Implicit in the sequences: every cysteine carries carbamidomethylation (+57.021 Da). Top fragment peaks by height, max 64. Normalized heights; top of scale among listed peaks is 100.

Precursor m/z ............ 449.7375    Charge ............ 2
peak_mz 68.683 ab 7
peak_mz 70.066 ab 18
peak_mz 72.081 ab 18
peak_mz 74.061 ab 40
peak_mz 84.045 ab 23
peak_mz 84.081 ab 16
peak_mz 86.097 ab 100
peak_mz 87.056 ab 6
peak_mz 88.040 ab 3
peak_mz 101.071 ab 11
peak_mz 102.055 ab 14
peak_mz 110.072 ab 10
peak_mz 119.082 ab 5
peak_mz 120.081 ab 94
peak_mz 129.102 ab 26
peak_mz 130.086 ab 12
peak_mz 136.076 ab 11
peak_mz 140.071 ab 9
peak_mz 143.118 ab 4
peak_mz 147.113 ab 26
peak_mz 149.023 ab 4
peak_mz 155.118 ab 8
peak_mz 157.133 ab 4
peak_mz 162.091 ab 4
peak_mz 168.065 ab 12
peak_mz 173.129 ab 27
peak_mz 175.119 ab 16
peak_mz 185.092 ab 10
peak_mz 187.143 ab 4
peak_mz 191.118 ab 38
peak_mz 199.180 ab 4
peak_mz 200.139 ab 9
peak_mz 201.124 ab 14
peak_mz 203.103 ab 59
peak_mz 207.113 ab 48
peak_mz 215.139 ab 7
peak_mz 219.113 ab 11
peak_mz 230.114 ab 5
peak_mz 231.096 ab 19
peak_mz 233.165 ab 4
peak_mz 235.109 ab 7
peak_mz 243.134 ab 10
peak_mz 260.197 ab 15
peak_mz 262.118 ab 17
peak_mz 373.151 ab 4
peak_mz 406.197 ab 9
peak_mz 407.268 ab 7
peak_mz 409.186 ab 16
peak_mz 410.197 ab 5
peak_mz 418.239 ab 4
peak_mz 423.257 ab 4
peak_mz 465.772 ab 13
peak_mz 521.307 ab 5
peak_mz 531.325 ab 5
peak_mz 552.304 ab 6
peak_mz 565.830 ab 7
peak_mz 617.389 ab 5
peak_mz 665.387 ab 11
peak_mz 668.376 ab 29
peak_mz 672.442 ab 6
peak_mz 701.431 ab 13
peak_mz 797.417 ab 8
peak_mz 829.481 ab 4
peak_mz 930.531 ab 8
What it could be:
1) TEFNFLK (confidence 99%)
Mods: none | Formula: C43H63N9O12 | Theoretical neutral mass: 897.4596 Da | Intensity explained: 55%
Annotation:
- y1, 147.113
- y2, 260.197
- y3, 407.268
- y4, 521.307
- y5, 668.376
- y6, 797.417
- b2, 231.096
- y1-H2O, 129.102
- y1-NH3, 130.086
- a1, 74.061
- a2, 203.103
- internal FN, 262.118
- internal FNF, 409.186
- immonium E-H2O, 84.045
- immonium K-NH3, 84.081
- immonium L/I, 86.097
- immonium N, 87.056
- immonium E, 102.055
- immonium F, 120.081

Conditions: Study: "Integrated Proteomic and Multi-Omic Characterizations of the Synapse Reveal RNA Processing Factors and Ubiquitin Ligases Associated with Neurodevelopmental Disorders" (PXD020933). The study's record names Homo sapiens and Mus musculus. Experimental condition: strain: hiPSC-derived induced neurons; material: induced neurons; time: 3 weeks; extract: postsynaptic density fraction. Digestion enzyme: trypsin. Fragmentation was carried out by HCD, with Q Exactive as the instrument.